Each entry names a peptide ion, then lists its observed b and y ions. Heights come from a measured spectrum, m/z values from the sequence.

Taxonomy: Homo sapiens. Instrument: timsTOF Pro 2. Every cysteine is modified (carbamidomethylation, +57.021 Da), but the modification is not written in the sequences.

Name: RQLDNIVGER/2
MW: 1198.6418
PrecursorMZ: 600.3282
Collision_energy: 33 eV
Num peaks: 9
513.2780 74 b4
627.3209 88 b5
687.3784 98 y6
740.4050 18 b6
802.4053 42 y7
896.4948 100 b8
915.4894 19 y8
1025.5375 42 b9
1043.5480 18 y9

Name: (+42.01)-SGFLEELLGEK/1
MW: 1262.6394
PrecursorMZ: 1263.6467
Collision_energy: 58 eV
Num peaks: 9
334.1397 98 b3
446.2609 39 y4
559.3450 20 y5
576.2664 73 b5
688.3876 100 y6
705.3090 69 b6
818.3931 33 b7
931.4771 17 b8
1117.5411 19 b10

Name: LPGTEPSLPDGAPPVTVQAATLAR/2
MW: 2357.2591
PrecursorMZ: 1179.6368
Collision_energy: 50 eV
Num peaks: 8
359.2401 71 y3
498.2558 55 b5
682.3406 100 b7
795.4247 17 b8
1007.5044 17 b10
1135.5630 17 b12
1223.7107 43 y12
1563.8489 34 y16

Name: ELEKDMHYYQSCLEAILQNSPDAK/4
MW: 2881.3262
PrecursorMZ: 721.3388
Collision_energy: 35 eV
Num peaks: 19
316.1559 58 y6(2+)
430.2296 23 y4
517.2617 100 y5
615.2985 10 b5
631.3046 57 y6
669.2952 55 b10(2+)
746.3389 15 b6
759.3632 40 y7
792.8265 59 b12(2+)
837.4118 40 y15(2+)
872.4472 47 y8
913.8898 28 b14(2+)
949.4084 10 b15(2+)
985.5313 25 y9
1005.9504 22 b16(2+)
1046.4612 48 b8
1056.5684 20 y10
1062.4924 43 b17(2+)
1337.5830 21 b10

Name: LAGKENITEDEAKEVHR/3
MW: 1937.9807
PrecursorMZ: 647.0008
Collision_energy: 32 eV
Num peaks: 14
411.2463 44 y3
492.2489 30 y8(2+)
540.2889 100 y4
607.2940 9 y10(2+)
613.3304 32 b6
663.8361 64 y11(2+)
668.3839 56 y5
720.8575 23 y12(2+)
739.4210 9 y6
785.3788 51 y13(2+)
849.4263 57 y14(2+)
882.9418 57 b16(2+)
983.4905 55 y8
1112.5331 8 y9

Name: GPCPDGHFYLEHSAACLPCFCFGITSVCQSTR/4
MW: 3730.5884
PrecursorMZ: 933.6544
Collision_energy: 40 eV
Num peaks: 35
276.1666 10 y2
315.1122 47 b3
363.1987 32 y3
375.6818 68 y6(2+)
469.7216 36 y8(2+)
491.2572 11 y4
526.2637 45 y9(2+)
527.1918 57 b5
628.3086 50 y11(2+)
651.2879 87 y5
708.3239 50 y12(2+)
721.2722 22 b7
749.3145 41 b13(2+)
750.3563 42 y6
820.3516 37 b15(2+)
837.3883 85 y7
900.3669 47 b16(2+)
910.3998 32 y15(2+)
938.4360 100 y8
956.9089 76 b17(2+)
1031.4039 26 b9
1051.5200 46 y9
1085.4506 50 b19(2+)
1108.5415 44 y10
1158.9849 36 b20(2+)
1239.0001 57 b21(2+)
1255.6100 32 y11
1312.5343 24 b22(2+)
1341.0450 68 b23(2+)
1397.5872 29 b24(2+)
1415.6406 9 y12
1448.1110 41 b25(2+)
1541.1611 10 b27(2+)
1562.7090 9 y13
1568.6587 43 b14

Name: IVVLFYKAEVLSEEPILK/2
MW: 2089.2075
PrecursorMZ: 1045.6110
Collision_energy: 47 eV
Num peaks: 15
260.1969 58 y2
312.2282 100 b3
425.3122 39 b4
470.3337 47 y4
599.3763 32 y5
728.4189 66 y6
815.4509 26 y7
928.5350 40 y8
1027.6034 14 y9
1063.6187 48 b9
1156.6460 35 y10
1162.6870 11 b10
1227.6831 42 y11
1275.7711 51 b11
1620.8883 50 b14